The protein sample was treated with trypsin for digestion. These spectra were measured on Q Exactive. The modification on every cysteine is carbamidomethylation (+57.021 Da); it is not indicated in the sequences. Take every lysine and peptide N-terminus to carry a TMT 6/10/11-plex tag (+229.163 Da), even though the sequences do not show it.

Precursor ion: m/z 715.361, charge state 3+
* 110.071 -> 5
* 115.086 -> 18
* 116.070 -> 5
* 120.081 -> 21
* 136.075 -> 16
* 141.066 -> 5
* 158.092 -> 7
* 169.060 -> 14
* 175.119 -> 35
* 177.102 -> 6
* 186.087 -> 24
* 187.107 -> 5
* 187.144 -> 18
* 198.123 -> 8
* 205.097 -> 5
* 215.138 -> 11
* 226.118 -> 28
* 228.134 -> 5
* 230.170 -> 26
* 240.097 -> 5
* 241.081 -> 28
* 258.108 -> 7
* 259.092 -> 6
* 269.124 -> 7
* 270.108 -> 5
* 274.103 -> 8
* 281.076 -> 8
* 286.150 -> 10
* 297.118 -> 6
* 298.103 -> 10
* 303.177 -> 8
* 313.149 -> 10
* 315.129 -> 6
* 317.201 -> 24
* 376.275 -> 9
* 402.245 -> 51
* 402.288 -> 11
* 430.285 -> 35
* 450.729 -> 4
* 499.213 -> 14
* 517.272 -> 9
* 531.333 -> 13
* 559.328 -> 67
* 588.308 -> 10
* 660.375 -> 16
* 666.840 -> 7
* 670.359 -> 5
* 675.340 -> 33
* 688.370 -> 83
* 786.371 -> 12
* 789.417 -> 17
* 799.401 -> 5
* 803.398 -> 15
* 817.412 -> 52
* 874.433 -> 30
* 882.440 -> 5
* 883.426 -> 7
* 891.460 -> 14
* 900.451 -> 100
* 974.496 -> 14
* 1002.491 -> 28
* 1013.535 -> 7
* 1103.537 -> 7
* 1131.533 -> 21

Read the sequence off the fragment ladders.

The precursor is at m/z 715.361, its charge is 3+, and its neutral mass is 2143.061 Da.

The y ladder begins at 19.018 (water plus a proton) and is read from the C-terminus:
y1 175.119: +156.101 = R
y2 303.177: +128.058 = Q
y3 402.245: +99.068 = V
y4 517.272: +115.027 = D
y5 588.308: +71.036 = A
y6 675.340: +87.032 = S
y7 803.398: +128.058 = Q
y8 900.451: +97.053 = P
y9 1013.535: +113.084 = L/I
Gap between the last y ion and the whole peptide (MH+): 1130.53 = an unresolved gap

For the b series, read from the N-terminus and start from a proton (1.007):
b1 317.201: +316.194 = S with the terminal +229.16
b2 430.285: +113.084 = L/I
b3 559.328: +129.043 = E
b4 688.370: +129.042 = E
b5 817.412: +129.042 = E
b6 874.433: +57.021 = G
b7 1002.491: +128.058 = Q
b8 1131.533: +129.042 = E

The peptide matched here is SLEEEGQELPQSADVQR; its mass is calculated as 2143.060 Da. Caveat: nothing in these steps tells L from I.

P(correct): 99%
Peak annotations: y1-NH3+ 158.092, y1+ 175.119, int. GQ 186.087, int. PQ-CO 198.123, int. PQ 226.118, int. VQ 228.134, intact tag 230.170, int. QE-H2O 240.097, int. EE-H2O 241.081, int. QE 258.108, int. EE 259.092, int. SAD 274.103, y2-NH3+ 286.150, int. EGQ-H2O 297.118, y2+ 303.177, int. PQS 313.149, int. EGQ 315.129, b1+ 317.201, y3+ 402.245, a2+ 402.288, b2+ 430.285, y8++ 450.729, int. PQSAD 499.213, y4+ 517.272, a3+ 531.333, b3+ 559.328, y5+ 588.308, a4+ 660.375, b4-H2O+ 670.359, y6+ 675.340, b4+ 688.370, y7-NH3+ 786.371, a5+ 789.417, b5-H2O+ 799.401, y7+ 803.398, b5+ 817.412, b6+ 874.433, y8-H2O+ 882.440, y8-NH3+ 883.426, y8+ 900.451, a7+ 974.496, b7+ 1002.491, y9+ 1013.535, a8+ 1103.537, b8+ 1131.533